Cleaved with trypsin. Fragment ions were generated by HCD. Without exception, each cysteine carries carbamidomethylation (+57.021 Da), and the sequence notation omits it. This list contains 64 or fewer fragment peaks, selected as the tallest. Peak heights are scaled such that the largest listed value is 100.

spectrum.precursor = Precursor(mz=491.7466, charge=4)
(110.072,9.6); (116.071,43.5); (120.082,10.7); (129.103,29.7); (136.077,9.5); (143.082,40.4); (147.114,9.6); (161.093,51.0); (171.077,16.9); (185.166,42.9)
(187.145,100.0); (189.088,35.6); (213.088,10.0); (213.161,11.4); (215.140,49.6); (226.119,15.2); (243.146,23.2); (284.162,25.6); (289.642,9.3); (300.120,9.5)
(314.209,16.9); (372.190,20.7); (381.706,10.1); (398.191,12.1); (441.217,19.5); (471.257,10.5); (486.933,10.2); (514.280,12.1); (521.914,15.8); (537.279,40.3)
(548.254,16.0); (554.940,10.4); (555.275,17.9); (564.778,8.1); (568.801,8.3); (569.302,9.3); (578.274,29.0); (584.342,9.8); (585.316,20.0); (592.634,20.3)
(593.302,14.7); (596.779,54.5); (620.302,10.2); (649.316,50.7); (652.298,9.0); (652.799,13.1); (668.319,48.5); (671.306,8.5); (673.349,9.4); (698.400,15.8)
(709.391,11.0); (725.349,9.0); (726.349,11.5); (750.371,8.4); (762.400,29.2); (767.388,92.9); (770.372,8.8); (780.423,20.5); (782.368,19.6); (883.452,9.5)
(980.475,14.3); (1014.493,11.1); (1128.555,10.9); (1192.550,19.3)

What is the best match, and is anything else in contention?
STLVNKEPDSMLAHM[+15.9949]FK - 99%

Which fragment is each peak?
596.779 [y(10)^2+]; 161.093 [a(2)]; 649.316 [y(5)]; 189.088 [b(2)]; 129.103 [y(1)-H2O]; 762.400 [y(6)]; 578.274 [y(4)]; 284.162 [b(3)-H2O]; 372.190 [int NKE]; 592.634 [y(15)^3+]; 585.316 [y(5)-CH4SO]; 782.368 [y(13)^2+]; 441.217 [y(3)]; 1192.550 [y(10)]; 555.275 [y(14)^3+ iso1]; 171.077 [b(2)-H2O]; 314.209 [int TLV]; 548.254 [y(9)^2+]; 698.400 [y(6)-CH4SO]; 521.914 [y(13)^3+]; 980.475 [y(8)]; 652.799 [y(11)-H2O^2+ iso1]; 398.191 [y(10)^3+]; 514.280 [y(4)-CH4SO]; 1128.555 [y(10)-CH4SO]; 120.082 [Imm-F]; 471.257 [int VNKE]; 554.940 [y(14)^3+]; 381.706 [y(6)^2+]; 110.072 [Imm-H]; 147.114 [y(1)]; 300.120 [int PDS]; 289.642 [y(4)^2+]; 652.298 [y(11)-H2O^2+]; 725.349 [y(12)^2+]; 750.371 [y(13)-CH4SO^2+]; 564.778 [y(10)-CH4SO^2+]